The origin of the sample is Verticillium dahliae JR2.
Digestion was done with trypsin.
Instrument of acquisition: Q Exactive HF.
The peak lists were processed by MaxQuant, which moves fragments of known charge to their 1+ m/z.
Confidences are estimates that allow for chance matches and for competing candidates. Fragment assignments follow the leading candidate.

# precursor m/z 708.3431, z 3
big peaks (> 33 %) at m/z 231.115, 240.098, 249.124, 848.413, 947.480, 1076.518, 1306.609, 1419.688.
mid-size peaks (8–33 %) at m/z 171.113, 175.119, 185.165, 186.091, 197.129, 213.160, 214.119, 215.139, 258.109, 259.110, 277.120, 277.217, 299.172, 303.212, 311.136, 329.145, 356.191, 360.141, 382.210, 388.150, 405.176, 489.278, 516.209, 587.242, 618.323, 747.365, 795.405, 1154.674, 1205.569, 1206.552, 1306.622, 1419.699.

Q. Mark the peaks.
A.
175.12,y1
303.21,y2
489.28,y4
618.32,y5
747.37,y6
848.41,y7
947.48,y8
1076.52,y9
1205.57,y10
1306.61,y11
1419.70,y12
795.41,y14++
277.12,b2
259.11,b2-H2O
388.15,b3-H2O
516.21,b4-H2O
587.24,b5-H2O
249.12,a2
171.11,internal AV
185.17,internal VI-CO
197.13,internal IT-H2O
213.16,internal VI
215.14,internal IT
240.10,internal EQ-H2O
258.11,internal EQ
299.17,internal QAV
311.14,internal EQA-H2O
329.15,internal EQA
360.14,internal TEE
405.18,internal FEQ

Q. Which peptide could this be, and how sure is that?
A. EFEQAVITEEVTEEGEKR
Match confidence: 0.99

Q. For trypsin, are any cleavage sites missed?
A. No cut occurred after K17, so the count is 1.

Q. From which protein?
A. Biotin carboxylase (BJF96_g3229, A0AA44WMY0), residues 1704 to 1721; it is shared, with other genes numbering 1.

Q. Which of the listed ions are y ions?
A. y1, y2, y4, y5, y6, y7, y8, y9, y10, y11, y12 and y14.